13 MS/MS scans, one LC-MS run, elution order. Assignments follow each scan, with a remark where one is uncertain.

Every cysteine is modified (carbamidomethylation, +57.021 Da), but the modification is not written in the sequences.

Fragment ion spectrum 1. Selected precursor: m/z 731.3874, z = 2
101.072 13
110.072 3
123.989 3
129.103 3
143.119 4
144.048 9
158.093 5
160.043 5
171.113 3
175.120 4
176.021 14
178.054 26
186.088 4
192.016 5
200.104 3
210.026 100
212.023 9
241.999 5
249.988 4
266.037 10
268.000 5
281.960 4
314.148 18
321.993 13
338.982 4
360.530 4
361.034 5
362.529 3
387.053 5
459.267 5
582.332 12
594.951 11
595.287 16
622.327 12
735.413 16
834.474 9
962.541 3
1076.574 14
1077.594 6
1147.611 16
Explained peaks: {"101.072": "Q immonium", "158.093": "a2", "175.120": "y1", "186.088": "b2", "314.148": "b3", "459.267": "y4", "622.327": "y5", "735.413": "y6", "834.474": "y7", "962.541": "y8", "1076.574": "y9", "1147.611": "y10"}
What it could be:
1) NAQANQVLYNLGR picked at isotope +1 (prob. 99%)
Elemental formula: C62H101N21O20
Neutral mass: 1460.760 Da (M+1 peak)

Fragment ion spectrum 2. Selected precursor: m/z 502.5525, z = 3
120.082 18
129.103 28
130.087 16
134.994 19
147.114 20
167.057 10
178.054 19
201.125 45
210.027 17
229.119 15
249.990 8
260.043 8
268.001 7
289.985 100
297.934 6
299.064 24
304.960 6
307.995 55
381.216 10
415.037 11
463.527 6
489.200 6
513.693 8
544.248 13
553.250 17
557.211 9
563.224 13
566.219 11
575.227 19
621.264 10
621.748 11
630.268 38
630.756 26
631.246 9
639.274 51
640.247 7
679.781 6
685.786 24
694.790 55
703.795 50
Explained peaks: {"120.082": "F immonium", "129.103": "y1-H2O", "130.087": "y1-NH3", "147.114": "y1", "201.125": "a2", "229.119": "b2", "381.216": "y3", "544.248": "y10-H2O^2+", "553.250": "y10^2+", "630.268": "y12-H2O^2+", "630.756": "y12-NH3^2+", "639.274": "y12^2+", "694.790": "y13-H2O^2+", "703.795": "y13^2+"}
What it could be:
1) VEGDSINIGSDSFK and a calcium ion in place of two protons (+37.947 Da), position not fixed by the fragments (prob. 40%)
2) none of these (prob. 60%)
Neutral mass: 1504.636 Da

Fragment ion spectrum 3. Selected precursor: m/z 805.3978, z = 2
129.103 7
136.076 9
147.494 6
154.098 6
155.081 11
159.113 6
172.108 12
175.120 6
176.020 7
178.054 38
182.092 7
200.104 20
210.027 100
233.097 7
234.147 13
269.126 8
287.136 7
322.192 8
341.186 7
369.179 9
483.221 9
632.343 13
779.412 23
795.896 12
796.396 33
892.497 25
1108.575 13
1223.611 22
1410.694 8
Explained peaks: {"129.103": "y1-H2O", "172.108": "a2", "182.092": "b2-H2O", "200.104": "b2", "234.147": "y2", "269.126": "b3-H2O", "287.136": "b3", "369.179": "b4-NH3", "483.221": "b5-H2O", "632.343": "y6", "779.412": "y7", "795.896": "prec-H2O^2+", "796.396": "prec-NH3^2+", "892.497": "y8", "1108.575": "y10", "1223.611": "y11"}
What it could be:
1) QASVDSELFGNNISK picked at isotope +1 (prob. 99%)
Elemental formula: C68H109N19O26
Neutral mass: 1608.781 Da (M+1 peak)

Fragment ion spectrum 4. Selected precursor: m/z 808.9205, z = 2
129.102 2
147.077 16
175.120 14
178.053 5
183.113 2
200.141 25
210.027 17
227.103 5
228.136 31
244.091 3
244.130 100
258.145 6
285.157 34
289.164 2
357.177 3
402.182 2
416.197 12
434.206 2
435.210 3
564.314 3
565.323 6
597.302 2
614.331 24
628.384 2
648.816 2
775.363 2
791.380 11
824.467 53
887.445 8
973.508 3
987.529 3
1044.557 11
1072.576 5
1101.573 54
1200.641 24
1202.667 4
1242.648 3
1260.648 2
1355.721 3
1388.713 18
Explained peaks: {"175.120": "y1", "200.141": "a2", "227.103": "internal-PE", "228.136": "b2", "285.157": "b3", "289.164": "y2", "416.197": "b4", "597.302": "y5-NH3", "614.331": "y5", "824.467": "y7", "987.529": "y8", "1044.557": "y9", "1101.573": "y10", "1200.641": "y11", "1388.713": "y13"}
What it could be:
1) NIGMVGGYPIPEVNR picked at isotope +1 (prob. 99%)
Elemental formula: C71H114N20O21S
Neutral mass: 1615.826 Da (M+1 peak)

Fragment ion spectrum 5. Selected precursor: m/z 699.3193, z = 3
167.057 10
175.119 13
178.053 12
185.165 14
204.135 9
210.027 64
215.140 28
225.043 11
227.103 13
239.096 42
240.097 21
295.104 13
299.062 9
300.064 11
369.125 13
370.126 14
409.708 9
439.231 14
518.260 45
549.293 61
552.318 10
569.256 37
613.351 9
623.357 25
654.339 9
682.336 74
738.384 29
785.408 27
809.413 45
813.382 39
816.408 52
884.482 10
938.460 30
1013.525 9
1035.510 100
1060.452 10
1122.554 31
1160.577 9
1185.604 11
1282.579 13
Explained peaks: {"175.119": "y1", "227.103": "internal-PE", "439.231": "y3", "518.260": "y9^2+", "552.318": "y4", "569.256": "b6", "623.357": "y5", "654.339": "a7", "682.336": "b7", "738.384": "y6", "809.413": "y7", "813.382": "b8", "938.460": "y8", "1035.510": "y9", "1060.452": "b10", "1122.554": "y10", "1282.579": "y11"}
What it could be:
1) AHGTMALMCSPEADALYTR picked at isotope +1 (prob. 99%)
Elemental formula: C87H139N25O29S3
Neutral mass: 2094.936 Da (M+1 peak)

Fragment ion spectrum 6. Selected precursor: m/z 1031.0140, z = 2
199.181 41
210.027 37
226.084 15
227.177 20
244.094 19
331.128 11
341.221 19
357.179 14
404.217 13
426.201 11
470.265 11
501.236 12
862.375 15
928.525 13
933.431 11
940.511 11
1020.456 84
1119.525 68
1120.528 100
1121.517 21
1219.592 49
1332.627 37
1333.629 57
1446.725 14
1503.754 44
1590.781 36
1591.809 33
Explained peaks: {"199.181": "a2", "226.084": "internal-NE-H2O", "227.177": "b2", "244.094": "internal-NE", "331.128": "internal-NES", "341.221": "b3", "357.179": "internal-INE", "404.217": "y4", "470.265": "b4", "501.236": "y5-H2O", "933.431": "y9", "940.511": "b9", "1020.456": "y10", "1119.525": "y11", "1120.528": "y11 M+1", "1332.627": "y13", "1333.629": "y13 M+1"}
What it could be:
1) IINESGLNVVSADDLDDAAK picked at isotope +2 (prob. 80%)
2) IINESGLN[Deamidated]VVSADDLDDAAK picked at isotope +1 (prob. 10%)
Neutral mass: 2060.013 Da (M+2 peak)

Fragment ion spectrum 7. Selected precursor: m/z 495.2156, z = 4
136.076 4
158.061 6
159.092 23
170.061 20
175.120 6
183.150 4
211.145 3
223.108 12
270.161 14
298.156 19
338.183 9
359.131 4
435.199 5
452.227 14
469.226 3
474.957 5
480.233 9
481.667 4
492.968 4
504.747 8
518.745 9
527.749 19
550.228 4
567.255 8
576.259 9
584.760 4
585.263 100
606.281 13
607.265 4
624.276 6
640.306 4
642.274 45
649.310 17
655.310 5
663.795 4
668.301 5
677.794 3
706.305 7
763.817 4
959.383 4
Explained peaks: {"136.076": "Y immonium", "175.120": "y1", "223.108": "a2", "338.183": "y2", "435.199": "y3-NH3", "452.227": "y3", "481.667": "y9^2+", "550.228": "y4-NH3", "567.255": "y4", "624.276": "y5", "642.274": "b12^2+", "677.794": "b13^2+", "706.305": "b14^2+", "763.817": "b15^2+"}
What it could be:
1) SYAHLFSPLGGDAGDNYR, carrying a calcium ion in place of two protons (+37.947 Da) at an undetermined site (prob. 40%)
2) none of these (prob. 60%)
Neutral mass: 1976.833 Da

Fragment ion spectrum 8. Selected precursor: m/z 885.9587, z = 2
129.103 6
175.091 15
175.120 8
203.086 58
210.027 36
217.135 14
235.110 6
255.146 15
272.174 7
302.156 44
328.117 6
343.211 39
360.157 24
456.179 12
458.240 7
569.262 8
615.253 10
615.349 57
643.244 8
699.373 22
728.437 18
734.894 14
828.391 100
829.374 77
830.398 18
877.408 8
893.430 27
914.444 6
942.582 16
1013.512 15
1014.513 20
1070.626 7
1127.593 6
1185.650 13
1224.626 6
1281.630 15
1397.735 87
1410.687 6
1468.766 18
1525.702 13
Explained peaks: {"175.091": "a2", "175.120": "y1", "203.086": "b2", "302.156": "b3", "328.117": "internal-PDD", "456.179": "internal-PDDQ", "569.262": "internal-PDDQL", "615.349": "y5", "699.373": "y12^2+", "728.437": "y6", "734.894": "y13^2+", "942.582": "y8", "1070.626": "y9", "1185.650": "y10", "1397.735": "y12", "1468.766": "y13"}
What it could be:
1) MAVAPDDQLTLPTLER picked at isotope +1 (prob. 99%)
Elemental formula: C76H128N20O26S
Neutral mass: 1769.903 Da (M+1 peak)

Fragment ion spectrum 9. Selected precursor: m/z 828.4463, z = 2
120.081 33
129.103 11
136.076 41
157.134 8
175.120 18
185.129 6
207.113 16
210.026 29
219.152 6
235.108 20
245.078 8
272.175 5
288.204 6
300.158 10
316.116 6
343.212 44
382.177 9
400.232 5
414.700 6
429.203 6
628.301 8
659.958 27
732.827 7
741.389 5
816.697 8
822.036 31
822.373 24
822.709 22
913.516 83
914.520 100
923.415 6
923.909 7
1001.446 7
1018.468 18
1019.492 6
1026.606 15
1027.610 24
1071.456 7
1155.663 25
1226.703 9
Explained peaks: {"157.134": "a2", "175.120": "y1", "185.129": "b2", "288.204": "y2", "300.158": "b3", "316.116": "internal-DEA", "429.203": "b4", "628.301": "b6", "741.389": "b7", "913.516": "y8", "914.520": "y8 M+1", "1026.606": "y9", "1027.610": "y9 M+1"}
What it could be:
1) ALDEAQLPQLASELR picked at isotope +2 (prob. 99%)
Elemental formula: C71H120N20O25
Neutral mass: 1654.878 Da (M+2 peak)

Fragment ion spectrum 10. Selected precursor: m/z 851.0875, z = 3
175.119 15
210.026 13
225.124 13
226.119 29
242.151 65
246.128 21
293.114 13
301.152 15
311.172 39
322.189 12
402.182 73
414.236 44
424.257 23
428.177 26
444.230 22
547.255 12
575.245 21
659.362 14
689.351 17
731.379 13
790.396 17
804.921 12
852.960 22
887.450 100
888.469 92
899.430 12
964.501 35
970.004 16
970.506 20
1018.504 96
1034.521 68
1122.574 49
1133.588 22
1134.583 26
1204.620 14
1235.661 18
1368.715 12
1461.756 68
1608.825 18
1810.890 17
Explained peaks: {"175.119": "y1", "225.124": "b2-NH3", "226.119": "internal-PQ", "242.151": "b2", "322.189": "y2", "402.182": "b3", "428.177": "internal-PQSD", "575.245": "internal-PQSDF", "659.362": "y5", "731.379": "y13^2+", "804.921": "y14^2+", "964.501": "y8", "1018.504": "y18^2+", "1122.574": "y10", "1235.661": "y11", "1461.756": "y13", "1608.825": "y14", "1810.890": "y16"}
What it could be:
1) LQCLPQSDFPELSAGTFSHIFR picked at isotope +1 (prob. 99%)
Elemental formula: C115H172N30O34S
Neutral mass: 2550.241 Da (M+1 peak)

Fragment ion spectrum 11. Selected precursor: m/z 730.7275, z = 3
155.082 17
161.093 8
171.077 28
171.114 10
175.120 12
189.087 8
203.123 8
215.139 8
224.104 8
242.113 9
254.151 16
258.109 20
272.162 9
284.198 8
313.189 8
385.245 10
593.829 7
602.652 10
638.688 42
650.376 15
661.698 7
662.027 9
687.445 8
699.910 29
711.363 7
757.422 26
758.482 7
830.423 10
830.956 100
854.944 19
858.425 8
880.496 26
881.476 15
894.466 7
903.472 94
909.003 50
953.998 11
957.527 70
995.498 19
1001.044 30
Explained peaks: {"155.082": "internal-PG", "161.093": "a2", "171.077": "b2-H2O", "171.114": "internal-AV", "175.120": "y1", "189.087": "b2", "224.104": "internal-SPG-H2O", "242.113": "internal-SPG", "254.151": "internal-PGV", "258.109": "b3-H2O", "272.162": "internal-SLA", "284.198": "internal-VLA", "593.829": "y11^2+", "638.688": "y18^3+", "650.376": "y12^2+", "699.910": "y13^2+", "757.422": "y14^2+", "830.956": "y15^2+", "880.496": "y16^2+", "903.472": "y8", "909.003": "y17^2+", "957.527": "y18^2+", "1001.044": "y19^2+"}
What it could be:
1) STSPGVFDVLAVLGRDESLAR picked at isotope +1 (prob. 99%)
Elemental formula: C95H157N27O32
Neutral mass: 2189.161 Da (M+1 peak)

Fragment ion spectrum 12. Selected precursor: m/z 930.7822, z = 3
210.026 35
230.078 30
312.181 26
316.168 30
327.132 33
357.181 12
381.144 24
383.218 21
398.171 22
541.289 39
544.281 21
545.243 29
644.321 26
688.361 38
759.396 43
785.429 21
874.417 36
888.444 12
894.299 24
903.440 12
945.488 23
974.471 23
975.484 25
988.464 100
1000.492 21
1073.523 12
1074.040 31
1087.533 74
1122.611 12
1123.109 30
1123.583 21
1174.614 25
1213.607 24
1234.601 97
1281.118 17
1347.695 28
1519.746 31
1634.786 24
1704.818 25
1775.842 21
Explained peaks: {"230.078": "b2", "312.181": "y2", "316.168": "internal-PAF", "327.132": "b3", "357.181": "internal-VEQ", "381.144": "b4-NH3", "383.218": "y3", "398.171": "b4", "541.289": "y5", "544.281": "y10^2+", "545.243": "b5", "644.321": "b6", "688.361": "y6", "759.396": "y7", "874.417": "y8", "888.444": "y17^2+", "988.464": "y9", "1000.492": "y19-NH3^2+", "1073.523": "y20^2+", "1087.533": "y10", "1234.601": "y11", "1347.695": "y12", "1519.746": "y14", "1704.818": "y16", "1775.842": "y17"}
What it could be:
1) NDPAFVEQLAANGDIFVNDAFSAAHR picked at isotope +1 (prob. 99%)
Elemental formula: C123H181N35O40
Neutral mass: 2789.325 Da (M+1 peak)

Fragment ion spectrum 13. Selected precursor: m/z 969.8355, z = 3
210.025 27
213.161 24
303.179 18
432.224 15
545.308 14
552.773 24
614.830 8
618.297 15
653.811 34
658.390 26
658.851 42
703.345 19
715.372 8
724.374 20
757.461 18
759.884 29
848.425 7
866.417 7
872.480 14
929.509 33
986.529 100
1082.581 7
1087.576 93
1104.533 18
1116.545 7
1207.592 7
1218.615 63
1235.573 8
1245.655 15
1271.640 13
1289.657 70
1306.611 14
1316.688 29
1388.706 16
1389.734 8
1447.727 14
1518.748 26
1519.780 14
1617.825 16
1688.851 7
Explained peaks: {"213.161": "b2", "303.179": "y3", "432.224": "y4", "545.308": "y5", "658.390": "y6", "658.851": "b12^2+", "715.372": "b13-H2O^2+", "724.374": "b13^2+", "757.461": "y7", "759.884": "b14^2+", "872.480": "y8", "929.509": "y9", "986.529": "y10", "1082.581": "b10", "1087.576": "y11", "1116.545": "b22-NH3^2+", "1218.615": "y12", "1245.655": "b11", "1271.640": "y13-H2O", "1289.657": "y13", "1316.688": "b12", "1388.706": "y14", "1447.727": "b13", "1518.748": "b14", "1617.825": "b15", "1688.851": "b16"}
What it could be:
1) VIPDRIETGTYAMAVAMTGGDVLLEGAR picked at isotope +1 (prob. 99%)
Elemental formula: C125H208N34O41S2
Neutral mass: 2906.485 Da (M+1 peak)

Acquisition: enzyme=trypsin. Mass spectrometer used: Q Exactive.